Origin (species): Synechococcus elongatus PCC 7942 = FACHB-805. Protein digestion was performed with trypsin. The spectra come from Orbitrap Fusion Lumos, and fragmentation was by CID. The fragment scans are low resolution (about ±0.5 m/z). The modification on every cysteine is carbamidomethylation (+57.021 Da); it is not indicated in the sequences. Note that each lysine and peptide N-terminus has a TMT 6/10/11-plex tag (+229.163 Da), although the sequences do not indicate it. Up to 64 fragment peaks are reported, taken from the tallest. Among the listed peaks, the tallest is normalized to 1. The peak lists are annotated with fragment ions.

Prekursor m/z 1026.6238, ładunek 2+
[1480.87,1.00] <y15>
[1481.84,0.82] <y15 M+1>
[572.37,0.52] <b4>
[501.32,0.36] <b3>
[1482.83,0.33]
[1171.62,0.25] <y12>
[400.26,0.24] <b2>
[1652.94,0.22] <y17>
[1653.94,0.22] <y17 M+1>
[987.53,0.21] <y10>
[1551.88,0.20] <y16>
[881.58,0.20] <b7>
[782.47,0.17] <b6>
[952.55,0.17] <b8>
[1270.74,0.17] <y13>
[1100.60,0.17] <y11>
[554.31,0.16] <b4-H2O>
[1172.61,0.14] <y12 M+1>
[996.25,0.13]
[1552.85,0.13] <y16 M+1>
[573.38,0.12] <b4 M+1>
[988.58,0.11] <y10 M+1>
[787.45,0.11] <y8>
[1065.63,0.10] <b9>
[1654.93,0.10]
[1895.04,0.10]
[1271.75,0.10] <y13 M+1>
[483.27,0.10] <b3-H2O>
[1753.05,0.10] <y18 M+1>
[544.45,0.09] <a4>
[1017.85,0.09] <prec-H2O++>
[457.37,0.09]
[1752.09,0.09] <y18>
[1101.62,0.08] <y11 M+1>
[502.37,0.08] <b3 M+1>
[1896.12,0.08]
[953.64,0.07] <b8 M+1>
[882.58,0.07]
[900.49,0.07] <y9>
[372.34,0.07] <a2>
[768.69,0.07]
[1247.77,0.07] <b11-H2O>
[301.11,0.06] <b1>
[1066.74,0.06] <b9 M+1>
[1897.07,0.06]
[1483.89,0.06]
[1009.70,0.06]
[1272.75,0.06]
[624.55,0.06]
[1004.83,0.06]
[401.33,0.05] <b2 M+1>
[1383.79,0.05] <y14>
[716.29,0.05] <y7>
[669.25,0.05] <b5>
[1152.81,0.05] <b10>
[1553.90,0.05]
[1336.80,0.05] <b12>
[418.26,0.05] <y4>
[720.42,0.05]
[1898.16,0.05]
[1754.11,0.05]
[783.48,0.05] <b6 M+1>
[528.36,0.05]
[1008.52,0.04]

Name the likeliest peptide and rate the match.
1) AVTAPIVALSLAQAVAATR - 99%

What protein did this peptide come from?
Ribosomal RNA small subunit methyltransferase E (Synpcc7942_0806, Q31Q31), residues 222 to 240.

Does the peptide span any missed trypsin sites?
None.

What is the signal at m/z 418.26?
For m/z 418.26, the assignment is y4: the last 4 residues (AATR), charge 1+.